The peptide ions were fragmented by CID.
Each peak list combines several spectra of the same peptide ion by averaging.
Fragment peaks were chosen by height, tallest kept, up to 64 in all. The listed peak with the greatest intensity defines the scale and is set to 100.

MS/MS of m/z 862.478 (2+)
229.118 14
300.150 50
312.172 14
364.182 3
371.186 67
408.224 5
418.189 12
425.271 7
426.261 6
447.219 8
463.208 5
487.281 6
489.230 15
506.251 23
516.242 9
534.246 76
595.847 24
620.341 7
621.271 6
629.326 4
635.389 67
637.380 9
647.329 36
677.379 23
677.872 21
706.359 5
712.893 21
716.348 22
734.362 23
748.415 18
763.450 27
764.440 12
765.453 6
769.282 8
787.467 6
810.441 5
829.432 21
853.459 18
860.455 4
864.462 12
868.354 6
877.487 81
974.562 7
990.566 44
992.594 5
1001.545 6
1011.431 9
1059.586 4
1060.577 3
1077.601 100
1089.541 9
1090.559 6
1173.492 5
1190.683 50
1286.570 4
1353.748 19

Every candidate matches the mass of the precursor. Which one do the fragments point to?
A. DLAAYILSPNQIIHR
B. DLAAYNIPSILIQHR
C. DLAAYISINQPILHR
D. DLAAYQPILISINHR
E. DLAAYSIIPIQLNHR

Pick C, DLAAYISINQPILHR.

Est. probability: 0.99
What each peak is:
229.118	b2
300.150	b3
312.172	y2
364.182	YIS internal
371.186	b4
408.224	y3-NH3
487.281	y8-NH3^2+
506.251	a5
516.242	b5-H2O
534.246	b5
595.847	y10^2+
629.326	b6-H2O
635.389	y5
647.329	b6
677.379	y11^2+
677.872	y11^2+ M+1
706.359	a7
712.893	y12^2+
716.348	b7-H2O
734.362	b7
748.415	y13^2+
763.450	y6
764.440	y6 M+1
765.453	y6 M+2
829.432	b8-H2O
853.459	precursor-H2O^2+
860.455	y7-NH3
877.487	y7
990.566	y8
1059.586	y9-H2O
1060.577	y9-NH3
1077.601	y9
1089.541	b10
1090.559	b10 M+1
1190.683	y10
1353.748	y11